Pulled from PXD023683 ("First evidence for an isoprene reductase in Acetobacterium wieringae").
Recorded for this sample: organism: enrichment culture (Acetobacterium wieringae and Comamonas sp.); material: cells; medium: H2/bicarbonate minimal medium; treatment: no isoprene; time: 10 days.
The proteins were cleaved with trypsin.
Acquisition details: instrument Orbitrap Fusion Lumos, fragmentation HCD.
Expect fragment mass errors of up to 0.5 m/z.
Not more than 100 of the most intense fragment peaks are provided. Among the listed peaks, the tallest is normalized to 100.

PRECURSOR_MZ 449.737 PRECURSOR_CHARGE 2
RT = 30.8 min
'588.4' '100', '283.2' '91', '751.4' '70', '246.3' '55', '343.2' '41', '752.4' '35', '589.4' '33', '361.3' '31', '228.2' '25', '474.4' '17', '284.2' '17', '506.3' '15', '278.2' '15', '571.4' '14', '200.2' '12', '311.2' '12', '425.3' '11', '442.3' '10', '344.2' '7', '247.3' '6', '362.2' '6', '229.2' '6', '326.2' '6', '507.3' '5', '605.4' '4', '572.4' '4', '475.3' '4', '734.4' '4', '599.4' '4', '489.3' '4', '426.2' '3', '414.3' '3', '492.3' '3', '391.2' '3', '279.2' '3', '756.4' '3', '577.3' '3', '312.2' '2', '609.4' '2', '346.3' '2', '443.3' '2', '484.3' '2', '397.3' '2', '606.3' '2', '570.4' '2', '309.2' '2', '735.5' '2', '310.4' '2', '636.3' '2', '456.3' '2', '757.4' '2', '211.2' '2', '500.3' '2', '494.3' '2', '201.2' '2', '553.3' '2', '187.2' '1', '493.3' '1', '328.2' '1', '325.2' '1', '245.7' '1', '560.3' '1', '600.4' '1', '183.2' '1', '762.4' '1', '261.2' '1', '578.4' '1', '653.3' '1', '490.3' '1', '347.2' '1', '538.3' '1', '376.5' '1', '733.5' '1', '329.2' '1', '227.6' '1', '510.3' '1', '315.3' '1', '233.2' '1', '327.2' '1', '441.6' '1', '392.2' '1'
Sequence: FYNIDVK 99%
Chemical formula: C43H63N9O12 | Monoisotopic mass: 897.4596 Da | Intensity explained: 69% | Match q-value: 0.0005 | Measured neutral mass: 897.459 Da | Order not shown by the fragments: V6-K7
What each peak is:
588.4	y5
283.2	a2
751.4	y6
246.3	y2
343.2	y3-H2O
589.4	y5 M+1
361.3	y3
228.2	y2-H2O
474.4	y4
571.4	y5-NH3
311.2	b2
425.3	b3
362.2	y3 M+1
572.4	y5-NH3 M+1
475.3	y4 M+1
426.2	b3 M+1